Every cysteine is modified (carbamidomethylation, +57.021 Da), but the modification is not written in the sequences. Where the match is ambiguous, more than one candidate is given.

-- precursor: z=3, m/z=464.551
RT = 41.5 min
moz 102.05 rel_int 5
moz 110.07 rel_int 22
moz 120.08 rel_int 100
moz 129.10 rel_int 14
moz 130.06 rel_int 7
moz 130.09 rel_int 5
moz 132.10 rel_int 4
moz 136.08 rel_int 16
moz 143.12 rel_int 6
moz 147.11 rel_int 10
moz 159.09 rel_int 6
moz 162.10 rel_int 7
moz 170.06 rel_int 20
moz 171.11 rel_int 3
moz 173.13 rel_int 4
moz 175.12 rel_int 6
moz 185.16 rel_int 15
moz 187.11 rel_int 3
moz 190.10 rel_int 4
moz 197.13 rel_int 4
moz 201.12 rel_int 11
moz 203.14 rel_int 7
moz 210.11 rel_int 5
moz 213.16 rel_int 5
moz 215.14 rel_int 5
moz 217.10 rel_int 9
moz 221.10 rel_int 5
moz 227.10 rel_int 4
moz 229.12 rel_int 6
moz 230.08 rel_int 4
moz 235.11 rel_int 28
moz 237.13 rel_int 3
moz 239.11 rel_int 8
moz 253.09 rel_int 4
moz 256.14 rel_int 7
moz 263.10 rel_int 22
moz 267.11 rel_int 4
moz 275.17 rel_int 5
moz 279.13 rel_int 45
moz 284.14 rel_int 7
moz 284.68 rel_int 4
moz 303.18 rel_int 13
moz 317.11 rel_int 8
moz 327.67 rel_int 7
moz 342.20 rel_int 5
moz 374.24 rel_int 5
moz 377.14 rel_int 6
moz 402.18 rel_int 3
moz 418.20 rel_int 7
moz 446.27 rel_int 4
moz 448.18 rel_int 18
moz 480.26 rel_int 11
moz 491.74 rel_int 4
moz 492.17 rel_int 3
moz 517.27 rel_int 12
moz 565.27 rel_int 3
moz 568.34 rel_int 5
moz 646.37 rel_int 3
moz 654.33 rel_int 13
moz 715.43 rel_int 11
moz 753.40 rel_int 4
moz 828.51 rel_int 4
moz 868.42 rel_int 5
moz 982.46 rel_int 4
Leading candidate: FDFNDVHVDGAR (99%)
Mods: none | Monoisotopic mass: 1390.6266 Da | Matched intensity: 43% | Cleavages seen: 9 of 11 | Cleavage: one end was not made by the enzyme | Order taken from the database: F1-D2, G10-A11
Annotated peaks:
ion	m/z
H immonium	110.07
F immonium	120.08
y1	175.12
int ND	230.08
a2	235.11
int VH	237.13
b2	263.10
y3	303.18
y6^2	327.67
int DFN	377.14
y4	418.20
y9^2	491.74
int DFND	492.17
y5	517.27
y10^2	565.27
y6	654.33
y7	753.40
y8	868.42
y9	982.46

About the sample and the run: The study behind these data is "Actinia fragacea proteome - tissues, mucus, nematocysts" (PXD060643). Derived from Actinia fragacea. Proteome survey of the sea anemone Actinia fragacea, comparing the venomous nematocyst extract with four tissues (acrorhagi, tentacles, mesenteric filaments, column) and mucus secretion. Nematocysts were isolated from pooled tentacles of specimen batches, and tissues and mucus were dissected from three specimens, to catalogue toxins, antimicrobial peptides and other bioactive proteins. Sample conditions: extract: SDT buffer protein extract, trypsin digest. The digest was prepared with trypsin. Instrument | Q Exactive HF.